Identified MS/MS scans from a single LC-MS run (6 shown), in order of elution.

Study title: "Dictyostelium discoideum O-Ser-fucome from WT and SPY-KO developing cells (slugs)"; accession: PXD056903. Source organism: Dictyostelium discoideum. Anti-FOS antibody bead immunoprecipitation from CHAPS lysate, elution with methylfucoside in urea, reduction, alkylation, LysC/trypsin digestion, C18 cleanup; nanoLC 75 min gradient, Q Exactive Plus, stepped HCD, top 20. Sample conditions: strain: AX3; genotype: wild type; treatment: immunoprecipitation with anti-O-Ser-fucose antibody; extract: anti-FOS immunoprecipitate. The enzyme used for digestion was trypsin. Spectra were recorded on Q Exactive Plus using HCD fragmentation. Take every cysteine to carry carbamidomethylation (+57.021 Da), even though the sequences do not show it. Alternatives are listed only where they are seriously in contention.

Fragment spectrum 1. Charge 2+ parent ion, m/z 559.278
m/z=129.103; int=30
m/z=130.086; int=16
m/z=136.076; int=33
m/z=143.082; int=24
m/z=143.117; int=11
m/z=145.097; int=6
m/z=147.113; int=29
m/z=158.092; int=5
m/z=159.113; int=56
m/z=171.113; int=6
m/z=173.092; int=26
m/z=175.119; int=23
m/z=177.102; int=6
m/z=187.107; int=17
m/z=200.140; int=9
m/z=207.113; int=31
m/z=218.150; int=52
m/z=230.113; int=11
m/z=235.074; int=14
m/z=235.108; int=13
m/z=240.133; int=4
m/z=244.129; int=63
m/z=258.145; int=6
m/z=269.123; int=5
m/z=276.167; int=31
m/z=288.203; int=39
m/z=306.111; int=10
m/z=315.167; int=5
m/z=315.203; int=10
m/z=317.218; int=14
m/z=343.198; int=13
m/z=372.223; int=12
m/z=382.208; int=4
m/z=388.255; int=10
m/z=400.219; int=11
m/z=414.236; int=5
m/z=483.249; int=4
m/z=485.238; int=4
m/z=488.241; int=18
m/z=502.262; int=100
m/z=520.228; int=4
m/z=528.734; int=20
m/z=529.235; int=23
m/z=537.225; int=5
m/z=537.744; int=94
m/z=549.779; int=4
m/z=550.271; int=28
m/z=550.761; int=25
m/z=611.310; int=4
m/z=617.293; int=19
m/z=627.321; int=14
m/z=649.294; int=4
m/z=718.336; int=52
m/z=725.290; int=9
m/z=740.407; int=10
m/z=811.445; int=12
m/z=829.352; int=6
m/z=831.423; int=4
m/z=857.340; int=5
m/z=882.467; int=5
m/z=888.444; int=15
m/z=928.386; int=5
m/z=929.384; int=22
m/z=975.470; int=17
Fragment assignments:
175.119 y1 +R
276.167 y2 +T
502.262 y4 +PE
617.293 y5 +D
718.336 y6 +T
831.423 y7 +L
888.444 y8 +G
975.470 y9 +S
488.241 y9++
143.082 b2 +AA
230.113 b3 +S
400.219 b5 +GL
158.092 y1-NH3
485.238 y4-NH3
269.123 b4-H2O
382.208 b5-H2O
372.223 a5
550.271 p-H2O++
550.761 p-NH3++
240.133 internal-SGL-H2O
258.145 internal-SGL
Leading candidate: AASGLTDPETR
Est. probability: 99%
Alternatives: n/a
Looks chimeric with: M[Oxidation]SAALSHDLR/2 at m/z 558.78, with b2 235.074, y2 288.203, b3 306.111, y5 627.321, y6 740.407, y7 811.445, b8 829.352

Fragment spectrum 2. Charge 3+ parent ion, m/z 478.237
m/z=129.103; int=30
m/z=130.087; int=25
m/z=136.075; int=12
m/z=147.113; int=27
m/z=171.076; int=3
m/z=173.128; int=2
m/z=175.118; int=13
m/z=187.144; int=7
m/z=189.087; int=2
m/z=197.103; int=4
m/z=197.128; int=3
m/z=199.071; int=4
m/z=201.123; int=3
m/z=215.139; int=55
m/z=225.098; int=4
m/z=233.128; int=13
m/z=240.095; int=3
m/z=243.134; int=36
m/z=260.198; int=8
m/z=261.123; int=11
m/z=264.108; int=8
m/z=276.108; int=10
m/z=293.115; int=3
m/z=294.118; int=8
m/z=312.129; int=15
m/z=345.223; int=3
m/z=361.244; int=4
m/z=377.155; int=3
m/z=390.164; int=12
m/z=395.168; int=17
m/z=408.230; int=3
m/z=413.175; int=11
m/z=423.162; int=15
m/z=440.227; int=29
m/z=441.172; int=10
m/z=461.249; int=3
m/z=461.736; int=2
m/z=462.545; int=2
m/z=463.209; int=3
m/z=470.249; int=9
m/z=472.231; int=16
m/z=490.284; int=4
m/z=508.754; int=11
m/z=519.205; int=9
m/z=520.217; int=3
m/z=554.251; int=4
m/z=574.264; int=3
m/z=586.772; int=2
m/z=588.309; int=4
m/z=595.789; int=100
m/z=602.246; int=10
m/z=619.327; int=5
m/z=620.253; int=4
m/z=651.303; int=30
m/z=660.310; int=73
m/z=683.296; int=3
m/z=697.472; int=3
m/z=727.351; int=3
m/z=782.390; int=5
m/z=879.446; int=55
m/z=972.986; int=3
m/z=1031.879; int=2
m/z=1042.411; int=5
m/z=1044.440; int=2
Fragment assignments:
147.113 y1 +K
260.198 y2 +I
361.244 y3 +T
490.284 y4 +E
619.327 y5 +E
782.390 y6 +Y
879.446 y7 +P
440.227 y7++
508.754 y8++ +H
595.789 y10++ +SS
660.310 y11++ +E
243.134 b2 +IE
554.251 b5 +SSH
651.303 b6 +P
129.103 y1-H2O
130.087 y1-NH3
463.209 b8-H2O++
215.139 a2
472.231 p-H2O+++
197.103 internal-SH-CO
225.098 internal-SH
233.128 internal-PY-CO
261.123 internal-PY
293.115 internal-YE
294.118 internal-SSH-H2O
312.129 internal-SSH
390.164 internal-PYE
441.172 internal-ESSH
519.205 internal-PYEE
620.253 internal-PYEET
136.075 imm(Y)
Leading candidate: IESSHPYEETIK
Est. probability: 99%
Alternatives: n/a

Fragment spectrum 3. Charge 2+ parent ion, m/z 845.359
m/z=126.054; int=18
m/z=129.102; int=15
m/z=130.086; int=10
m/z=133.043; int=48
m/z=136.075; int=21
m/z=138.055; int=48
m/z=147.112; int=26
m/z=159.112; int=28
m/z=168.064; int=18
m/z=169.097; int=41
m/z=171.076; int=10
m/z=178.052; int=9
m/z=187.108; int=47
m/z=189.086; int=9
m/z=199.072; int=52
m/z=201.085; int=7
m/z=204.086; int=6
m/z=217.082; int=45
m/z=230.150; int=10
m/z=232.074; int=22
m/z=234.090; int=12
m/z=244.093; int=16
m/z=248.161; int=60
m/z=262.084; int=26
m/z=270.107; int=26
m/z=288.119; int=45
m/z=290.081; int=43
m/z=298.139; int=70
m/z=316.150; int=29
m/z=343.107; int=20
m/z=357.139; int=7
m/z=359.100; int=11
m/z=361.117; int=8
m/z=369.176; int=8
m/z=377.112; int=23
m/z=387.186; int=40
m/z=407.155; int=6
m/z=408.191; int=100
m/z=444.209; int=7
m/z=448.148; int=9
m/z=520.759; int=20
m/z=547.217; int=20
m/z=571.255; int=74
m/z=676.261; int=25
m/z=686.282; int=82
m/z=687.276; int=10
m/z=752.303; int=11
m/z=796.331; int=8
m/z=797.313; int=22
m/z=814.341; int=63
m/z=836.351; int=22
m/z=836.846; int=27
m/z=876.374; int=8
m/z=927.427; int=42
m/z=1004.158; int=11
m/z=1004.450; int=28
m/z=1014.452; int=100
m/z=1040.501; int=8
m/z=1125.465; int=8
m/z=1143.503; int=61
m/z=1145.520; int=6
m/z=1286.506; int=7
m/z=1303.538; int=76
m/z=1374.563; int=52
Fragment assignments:
147.112 y1 +K
248.161 y2 +T
408.191 y3 +C
571.255 y4 +Y
686.282 y5 +D
814.341 y6 +Q
927.427 y7 +L
1014.452 y8 +S
1143.503 y9 +E
1303.538 y10 +C
1374.563 y11 +A
752.303 y12++ +E
187.108 b2 +VS
316.150 b3 +E
387.186 b4 +A
547.217 b5 +C
676.261 b6 +E
876.374 b8 +SL
1004.450 b9 +Q
129.102 y1-H2O
130.086 y1-NH3
230.150 y2-H2O
796.331 y6-H2O
797.313 y6-NH3
1286.506 y10-NH3
169.097 b2-H2O
298.139 b3-H2O
369.176 b4-H2O
159.112 a2
836.351 p-H2O++
836.846 p-NH3++
189.086 internal-SE-CO
199.072 internal-SE-H2O
201.085 internal-EA
217.082 internal-SE
232.074 internal-AC
234.090 internal-CT-CO
244.093 internal-QD
262.084 internal-CT
270.107 internal-SEA-H2O
288.119 internal-SEA
290.081 internal-CE
343.107 internal-EAC-H2O
359.100 internal-CES-H2O
361.117 internal-EAC
377.112 internal-CES
407.155 internal-QDY
444.209 internal-SLQD
448.148 internal-SEAC
133.043 imm(C(cam))
136.075 imm(Y)
Leading candidate: VSEACESLQDYCTK
Est. probability: 99%
Alternatives: n/a

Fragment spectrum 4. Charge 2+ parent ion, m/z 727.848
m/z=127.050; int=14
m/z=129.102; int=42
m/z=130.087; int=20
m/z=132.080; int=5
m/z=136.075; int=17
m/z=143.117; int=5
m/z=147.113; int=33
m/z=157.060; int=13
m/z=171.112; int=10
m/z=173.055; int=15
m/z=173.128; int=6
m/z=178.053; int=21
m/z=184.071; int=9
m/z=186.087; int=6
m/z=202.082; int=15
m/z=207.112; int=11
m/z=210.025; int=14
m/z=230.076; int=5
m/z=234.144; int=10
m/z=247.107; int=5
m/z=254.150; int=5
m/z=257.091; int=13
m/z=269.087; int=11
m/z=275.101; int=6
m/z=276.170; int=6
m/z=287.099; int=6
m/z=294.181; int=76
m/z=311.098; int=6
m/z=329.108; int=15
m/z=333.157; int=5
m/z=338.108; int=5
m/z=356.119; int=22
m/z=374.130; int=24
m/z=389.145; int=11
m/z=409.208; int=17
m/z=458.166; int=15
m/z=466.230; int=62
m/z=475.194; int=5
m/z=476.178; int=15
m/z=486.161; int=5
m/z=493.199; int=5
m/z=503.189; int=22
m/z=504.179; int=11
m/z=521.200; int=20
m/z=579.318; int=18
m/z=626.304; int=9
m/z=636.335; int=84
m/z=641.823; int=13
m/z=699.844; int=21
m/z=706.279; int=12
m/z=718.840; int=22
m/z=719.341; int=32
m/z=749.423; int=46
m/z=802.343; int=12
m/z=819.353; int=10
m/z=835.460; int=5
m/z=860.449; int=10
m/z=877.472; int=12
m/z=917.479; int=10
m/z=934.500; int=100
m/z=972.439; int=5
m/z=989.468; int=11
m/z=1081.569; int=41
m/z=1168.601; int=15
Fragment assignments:
147.113 y1 +K
294.181 y2 +F
409.208 y3 +D
466.230 y4 +G
579.318 y5 +L
636.335 y6 +G
749.423 y7 +L
877.472 y8 +Q
934.500 y9 +G
1081.569 y10 +F
1168.601 y11 +S
641.823 y12++ +N
173.055 b2 +GD
287.099 b3 +N
374.130 b4 +S
521.200 b5 +F
706.279 b7 +GQ
989.468 b10 +LGL
129.102 y1-H2O
130.087 y1-NH3
276.170 y2-H2O
860.449 y8-NH3
917.479 y9-NH3
269.087 b3-H2O
356.119 b4-H2O
503.189 b5-H2O
802.343 b8-NH3
972.439 b10-NH3
718.840 p-H2O++
719.341 p-NH3++
143.117 internal-LG-CO
171.112 internal-LG
184.071 internal-NS-H2O
186.087 internal-GQ
202.082 internal-NS
230.076 internal-DN
333.157 internal-FGQ
Leading candidate: GDNSFGQLGLGDFK
Est. probability: 99%
Alternatives: n/a

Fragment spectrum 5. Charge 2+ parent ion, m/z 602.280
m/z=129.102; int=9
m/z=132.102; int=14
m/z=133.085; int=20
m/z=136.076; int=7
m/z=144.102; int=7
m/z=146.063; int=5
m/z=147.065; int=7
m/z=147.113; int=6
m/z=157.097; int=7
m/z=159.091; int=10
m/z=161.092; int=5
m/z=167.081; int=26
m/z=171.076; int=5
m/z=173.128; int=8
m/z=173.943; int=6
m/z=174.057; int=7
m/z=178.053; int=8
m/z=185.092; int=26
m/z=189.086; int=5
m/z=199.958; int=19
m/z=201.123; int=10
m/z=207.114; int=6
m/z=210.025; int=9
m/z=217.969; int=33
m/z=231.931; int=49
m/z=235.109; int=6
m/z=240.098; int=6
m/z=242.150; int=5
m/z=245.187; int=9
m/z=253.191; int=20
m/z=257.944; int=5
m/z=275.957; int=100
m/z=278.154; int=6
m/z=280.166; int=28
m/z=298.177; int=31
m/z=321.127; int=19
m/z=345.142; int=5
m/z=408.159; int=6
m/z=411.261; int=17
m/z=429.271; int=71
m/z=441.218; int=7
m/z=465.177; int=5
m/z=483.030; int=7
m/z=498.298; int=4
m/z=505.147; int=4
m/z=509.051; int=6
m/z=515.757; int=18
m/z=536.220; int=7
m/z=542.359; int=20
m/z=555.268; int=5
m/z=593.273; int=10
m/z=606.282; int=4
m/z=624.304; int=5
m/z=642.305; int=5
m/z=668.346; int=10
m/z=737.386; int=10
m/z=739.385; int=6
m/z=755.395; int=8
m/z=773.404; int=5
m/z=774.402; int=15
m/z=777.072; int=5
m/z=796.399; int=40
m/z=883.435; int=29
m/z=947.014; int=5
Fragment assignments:
147.113 y1 +K
278.154 y2 +M
441.218 y3 +Y
555.268 y4 +N
668.346 y5 +L
739.385 y6 +A
796.399 y7 +G
883.435 y8 +S
515.757 y9++ +F
174.057 b1 +[Acetyl]-M
321.127 b2 +F
408.159 b3 +S
465.177 b4 +G
536.220 b5 +A
129.102 y1-H2O
146.063 a1
593.273 p-H2O++
242.150 internal-GAL
136.076 imm(Y)
Leading candidate: [Acetyl]-MFSGALNYMK
Est. probability: 99%
Alternatives: n/a

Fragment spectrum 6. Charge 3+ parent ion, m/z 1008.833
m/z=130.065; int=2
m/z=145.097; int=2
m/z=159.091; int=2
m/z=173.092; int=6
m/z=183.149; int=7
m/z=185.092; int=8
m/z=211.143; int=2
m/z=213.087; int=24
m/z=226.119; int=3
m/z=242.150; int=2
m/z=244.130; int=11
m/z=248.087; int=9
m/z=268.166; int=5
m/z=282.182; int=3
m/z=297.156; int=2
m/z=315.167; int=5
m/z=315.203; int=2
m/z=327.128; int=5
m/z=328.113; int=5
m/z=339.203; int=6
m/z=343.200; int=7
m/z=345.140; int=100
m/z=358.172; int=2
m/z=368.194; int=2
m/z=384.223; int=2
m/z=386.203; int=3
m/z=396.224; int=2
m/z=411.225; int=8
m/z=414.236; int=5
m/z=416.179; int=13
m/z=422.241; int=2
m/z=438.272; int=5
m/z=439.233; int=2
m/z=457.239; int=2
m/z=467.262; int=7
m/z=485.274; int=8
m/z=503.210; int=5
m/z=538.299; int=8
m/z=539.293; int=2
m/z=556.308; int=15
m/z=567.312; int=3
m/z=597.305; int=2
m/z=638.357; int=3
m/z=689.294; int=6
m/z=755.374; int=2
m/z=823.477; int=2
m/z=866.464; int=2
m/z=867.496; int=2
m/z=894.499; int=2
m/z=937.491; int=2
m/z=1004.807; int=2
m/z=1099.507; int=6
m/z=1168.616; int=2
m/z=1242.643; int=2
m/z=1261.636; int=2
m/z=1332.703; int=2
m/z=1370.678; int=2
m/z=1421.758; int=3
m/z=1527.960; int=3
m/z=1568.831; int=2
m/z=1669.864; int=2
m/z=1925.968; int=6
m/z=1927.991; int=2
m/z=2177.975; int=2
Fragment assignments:
248.087 y2 +DN
345.140 y3 +P
416.179 y4 +A
503.210 y5 +S
689.294 y6 +W
1099.507 y10
173.092 b2 +TA
244.130 b3 +A
343.200 b4 +V
414.236 b5 +A
485.274 b6 +A
556.308 b7 +A
823.477 b10 +PVA
894.499 b11 +A
1421.758 b16
1568.831 b17 +F
1669.864 b18 +T
1925.968 b20 +QQ
327.128 y3-H2O
328.113 y3-NH3
226.119 b3-H2O
396.224 b5-H2O
467.262 b6-H2O
538.299 b7-H2O
145.097 a2
315.203 a4
183.149 internal-PI-CO
185.092 internal-PD-CO
211.143 internal-PI
213.087 internal-PD
242.150 internal-AAV
268.166 internal-APV
282.182 internal-PIA
339.203 internal-QPI
358.172 internal-TQQ
411.225 internal-PIAE
438.272 internal-PVAAV
567.312 internal-PVAAVE
597.305 internal-PIAEW
159.091 imm(W)
Leading candidate: TAAVAAAPVAAVEAVEFTQQPIAEWSAPDN
Est. probability: 99%
Alternatives: n/a